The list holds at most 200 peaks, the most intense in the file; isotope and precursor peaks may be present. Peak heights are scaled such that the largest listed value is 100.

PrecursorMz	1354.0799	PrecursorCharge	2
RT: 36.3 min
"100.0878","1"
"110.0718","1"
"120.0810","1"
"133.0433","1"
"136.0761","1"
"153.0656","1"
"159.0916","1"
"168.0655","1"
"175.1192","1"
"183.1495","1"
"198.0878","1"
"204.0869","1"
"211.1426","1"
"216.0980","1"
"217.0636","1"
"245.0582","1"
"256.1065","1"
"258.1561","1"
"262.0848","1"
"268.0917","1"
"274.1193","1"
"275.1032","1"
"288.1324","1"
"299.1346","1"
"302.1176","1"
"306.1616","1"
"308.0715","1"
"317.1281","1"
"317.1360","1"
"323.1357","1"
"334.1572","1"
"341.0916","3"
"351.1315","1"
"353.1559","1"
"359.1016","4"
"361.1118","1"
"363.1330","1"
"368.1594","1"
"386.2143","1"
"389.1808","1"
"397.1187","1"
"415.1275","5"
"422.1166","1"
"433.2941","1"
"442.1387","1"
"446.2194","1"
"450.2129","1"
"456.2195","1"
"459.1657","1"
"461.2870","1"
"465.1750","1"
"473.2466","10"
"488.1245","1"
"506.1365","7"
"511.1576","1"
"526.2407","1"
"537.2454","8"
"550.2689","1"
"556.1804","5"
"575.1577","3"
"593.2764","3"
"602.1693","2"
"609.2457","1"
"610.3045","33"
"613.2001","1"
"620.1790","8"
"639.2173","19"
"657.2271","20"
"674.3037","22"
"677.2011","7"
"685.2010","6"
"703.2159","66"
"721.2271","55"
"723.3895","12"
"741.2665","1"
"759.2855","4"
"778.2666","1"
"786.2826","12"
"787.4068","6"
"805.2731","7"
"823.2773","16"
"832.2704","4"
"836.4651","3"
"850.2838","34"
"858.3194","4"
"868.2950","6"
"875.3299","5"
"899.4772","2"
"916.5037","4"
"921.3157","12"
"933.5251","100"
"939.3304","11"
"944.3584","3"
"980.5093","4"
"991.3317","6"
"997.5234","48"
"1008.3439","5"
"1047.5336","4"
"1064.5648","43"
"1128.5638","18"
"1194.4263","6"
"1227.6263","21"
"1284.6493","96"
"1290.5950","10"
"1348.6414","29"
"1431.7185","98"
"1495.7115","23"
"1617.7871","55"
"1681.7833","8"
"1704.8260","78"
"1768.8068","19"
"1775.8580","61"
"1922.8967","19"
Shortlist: {"(pyro)-QSC(cam)M(ox)NTFASWFGYMPLIHSQM(ox)R": "99%"}
Calculated mass: 2706.1488 Da
Matched intensity: 85%
Backbone bonds with an ion: 15 of 21
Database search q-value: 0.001
Observed mass: 2706.145 Da
Order not shown by the fragments: Q1-C3, G12-Y13, P15-I17, Q20-M21
Fragment ions: 175.1192 -> y1 | 450.2129 -> y3 | 537.2454 -> y4 | 674.3037 -> y5 | 997.5234 -> y8 | 1128.5638 -> y9 | 1348.6414 -> y11 | 1495.7115 -> y12 | 1681.7833 -> y13 | 359.1016 -> b3 | 506.1365 -> b4 | 620.1790 -> b5 | 721.2271 -> b6 | 868.2950 -> b7 | 939.3304 -> b8 | 258.1561 -> y2-CH4SO | 386.2143 -> y3-CH4SO | 473.2466 -> y4-CH4SO | 610.3045 -> y5-CH4SO | 723.3895 -> y6-CH4SO | 933.5251 -> y8-CH4SO | 1064.5648 -> y9-CH4SO | 1227.6263 -> y10-CH4SO | 1284.6493 -> y11-CH4SO | 1431.7185 -> y12-CH4SO | 1617.7871 -> y13-CH4SO | 1704.8260 -> y14-CH4SO | 1775.8580 -> y15-CH4SO | 341.0916 -> b3-H2O | 442.1387 -> b4-CH4SO | 488.1245 -> b4-H2O | 556.1804 -> b5-CH4SO | 602.1693 -> b5-H2O | 657.2271 -> b6-CH4SO | 703.2159 -> b6-H2O | 850.2838 -> b7-H2O | 875.3299 -> b8-CH4SO | 921.3157 -> b8-H2O | 1008.3439 -> b9-H2O | 1194.4263 -> b10-H2O | 353.1559 -> internal-HSQ | 363.1330 -> internal-M(ox)NT | 368.1594 -> internal-FGY | 422.1166 -> internal-C(cam)M(ox)N | 461.2870 -> internal-PLIH | 110.0718 -> immonium H | 120.0810 -> immonium F | 133.0433 -> immonium C(cam) | 136.0761 -> immonium Y | 159.0916 -> immonium W

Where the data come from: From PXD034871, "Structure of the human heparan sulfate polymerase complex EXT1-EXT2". organism=Homo sapiens. The sample: strain: FreeStyle 293-F; material: purified recombinant protein complex (EXT1-EXT2); genotype: co-expression of N-terminally truncated EXT1 and EXT2 (His-tagged, secreted); extract: in-gel trypsin digest. Proteins were digested with trypsin. Measurements were performed with Q Exactive as the instrument.